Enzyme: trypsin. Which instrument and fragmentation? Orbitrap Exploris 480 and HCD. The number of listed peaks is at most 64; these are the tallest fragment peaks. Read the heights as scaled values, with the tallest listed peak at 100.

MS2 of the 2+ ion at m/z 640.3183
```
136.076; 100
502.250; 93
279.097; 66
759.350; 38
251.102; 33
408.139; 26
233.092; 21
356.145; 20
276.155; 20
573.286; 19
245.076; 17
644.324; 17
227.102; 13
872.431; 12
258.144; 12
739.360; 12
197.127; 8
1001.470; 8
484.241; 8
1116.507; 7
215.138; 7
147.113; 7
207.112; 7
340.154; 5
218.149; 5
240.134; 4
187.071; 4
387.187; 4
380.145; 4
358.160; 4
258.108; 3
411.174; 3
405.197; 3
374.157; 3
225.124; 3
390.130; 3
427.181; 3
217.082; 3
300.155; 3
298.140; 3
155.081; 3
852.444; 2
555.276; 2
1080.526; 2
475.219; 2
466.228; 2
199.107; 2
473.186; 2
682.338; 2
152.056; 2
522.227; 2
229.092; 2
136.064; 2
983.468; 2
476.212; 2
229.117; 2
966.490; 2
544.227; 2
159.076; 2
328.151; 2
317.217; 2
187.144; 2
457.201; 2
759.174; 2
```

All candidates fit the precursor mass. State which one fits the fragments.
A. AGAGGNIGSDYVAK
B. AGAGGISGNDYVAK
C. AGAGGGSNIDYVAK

Answer: A
Matched b and y fragment ions: 8 for A, 5 for B and 5 for C.

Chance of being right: 0.99
Assignments: 147.113 is y1 +K, 218.149 is y2 +A, 317.217 is y3 +V, 682.338 is y6 +SDY, 739.360 is y7 +G, 852.444 is y8 +I, 966.490 is y9 +N, 1080.526 is y11 +GG, 229.092 is GGN internal, 240.134 is IGS-H2O internal, 258.144 is IGS internal, 136.076 is imm. Y